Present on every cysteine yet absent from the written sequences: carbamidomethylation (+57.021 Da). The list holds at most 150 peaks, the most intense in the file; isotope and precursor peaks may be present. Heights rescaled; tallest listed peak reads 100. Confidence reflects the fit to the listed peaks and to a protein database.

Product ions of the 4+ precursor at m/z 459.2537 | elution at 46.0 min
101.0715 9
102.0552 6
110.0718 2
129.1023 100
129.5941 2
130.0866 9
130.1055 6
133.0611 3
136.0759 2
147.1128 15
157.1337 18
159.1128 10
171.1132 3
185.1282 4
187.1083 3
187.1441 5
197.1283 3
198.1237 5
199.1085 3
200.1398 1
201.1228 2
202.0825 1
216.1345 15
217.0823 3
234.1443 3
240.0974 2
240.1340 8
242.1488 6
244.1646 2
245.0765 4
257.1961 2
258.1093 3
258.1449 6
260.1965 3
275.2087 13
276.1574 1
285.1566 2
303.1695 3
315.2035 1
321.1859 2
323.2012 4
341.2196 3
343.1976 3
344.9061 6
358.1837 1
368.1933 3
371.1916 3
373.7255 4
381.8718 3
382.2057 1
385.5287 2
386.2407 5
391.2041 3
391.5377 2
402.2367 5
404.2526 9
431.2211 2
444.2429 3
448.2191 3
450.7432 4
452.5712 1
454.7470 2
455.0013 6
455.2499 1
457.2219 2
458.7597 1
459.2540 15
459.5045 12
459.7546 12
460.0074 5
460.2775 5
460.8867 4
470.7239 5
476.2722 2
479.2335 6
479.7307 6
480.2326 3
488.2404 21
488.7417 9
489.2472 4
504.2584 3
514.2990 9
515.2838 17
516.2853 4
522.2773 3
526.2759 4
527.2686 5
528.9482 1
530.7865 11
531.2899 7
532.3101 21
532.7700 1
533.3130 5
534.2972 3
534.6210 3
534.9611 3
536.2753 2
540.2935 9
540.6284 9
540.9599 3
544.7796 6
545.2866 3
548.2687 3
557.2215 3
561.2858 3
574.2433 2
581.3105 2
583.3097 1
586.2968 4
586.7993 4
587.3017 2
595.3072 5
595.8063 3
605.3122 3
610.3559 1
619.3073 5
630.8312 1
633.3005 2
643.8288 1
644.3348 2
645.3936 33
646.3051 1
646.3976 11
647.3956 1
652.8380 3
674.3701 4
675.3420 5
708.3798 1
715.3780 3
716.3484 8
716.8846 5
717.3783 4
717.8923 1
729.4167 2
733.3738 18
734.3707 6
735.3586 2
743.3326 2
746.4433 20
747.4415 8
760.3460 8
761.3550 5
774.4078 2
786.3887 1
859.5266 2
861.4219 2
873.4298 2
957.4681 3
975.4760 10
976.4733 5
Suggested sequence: SKSVKEDSNLTLQEKK
Estimated confidence: 0.99
Modifications: none; Elemental formula: C77H136N22O29; Theoretical neutral mass: 1832.9844 Da; Mass error: +0.7 ppm; Matched intensity: 70%; Protein: Ras GTPase-activating-like protein IQGAP1 (IQGAP1, P46940); Residues: 1441-1456; Observed mass: 1832.986 Da; Residues whose order the peaks leave open: S1-K2, E6-D7
Ion assignments: imm(Q) (101.0715), imm(E) (102.0552), y(1)-H2O (129.1023), y(2)-NH3++ (129.5941), y(1)-NH3 (130.0866), y(1)-H2O isotope (130.1055), y(1) (147.1128), internal-SV-CO (159.1128), internal-SV (187.1083), b(2)-H2O (198.1237), b(2)-NH3 (199.1085), internal-SN (202.0825), b(2) (216.1345), internal-ED-CO (217.0823), internal-QE-H2O (240.0974), internal-LQ (242.1488), internal-ED (245.0765), y(2)-H2O (257.1961), internal-QE (258.1093), y(4)-NH3++ (258.1449), y(2) (275.2087), b(3)-H2O (285.1566), b(3) (303.1695), internal-KSV (315.2035), b(6)-H2O++ (321.1859), y(5)++ (323.2012), internal-TLQ (343.1976), internal-LQE (371.1916), y(6)++ (373.7255), y(3)-H2O (386.2407), b(4) (402.2367), y(3) (404.2526), b(8)++ (431.2211), internal-SVKE (444.2429), parent-H2O++++ (454.7470), parent-NH3++++ (455.0013), parent-NH3++++ isotope (455.2499), parent++++ (459.2540), parent++++ isotope (459.5045), parent++++ 2nd isotope (459.7546), parent++++ 3rd isotope (460.0074), b(9)-H2O++ (479.2335), b(9)-H2O++ isotope (479.7307), b(9)-H2O++ 2nd isotope (480.2326), b(9)++ (488.2404), b(9)++ isotope (488.7417), b(9)++ 2nd isotope (489.2472), y(4)-H2O (514.2990), y(4)-NH3 (515.2838), y(4)-NH3 isotope (516.2853), y(4) (532.3101), y(4) isotope (533.3130), b(10)-NH3++ (536.2753), y(14)+++ (540.2935), y(14)+++ isotope (540.6284), y(14)+++ 2nd isotope (540.9599), b(10)++ (544.7796), b(10)++ isotope (545.2866), b(11)-H2O++ (586.2968), b(11)-NH3++ (586.7993), b(11)-NH3++ isotope (587.3017), b(11)++ (595.3072), b(11)++ isotope (595.8063), y(11)-H2O++ (643.8288), y(11)-NH3++ (644.3348), y(5) (645.3936), y(5) isotope (646.3976), y(5) 2nd isotope (647.3956), y(11)++ (652.8380), y(12)-NH3++ (708.3798), y(12)++ (716.8846), y(6)-NH3 (729.4167), y(6) (746.4433), y(6) isotope (747.4415), b(7) (774.4078), y(7) (859.5266), b(8) (861.4219), b(9)-H2O (957.4681), b(9) (975.4760), b(9) isotope (976.4733)

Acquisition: The sample was prepared from Homo sapiens. Sample details: strain: HCC1143; material: cells; extract: HLA class I bound peptides (immunoprecipitation); method: Q Exactive. Fragmented using HCD.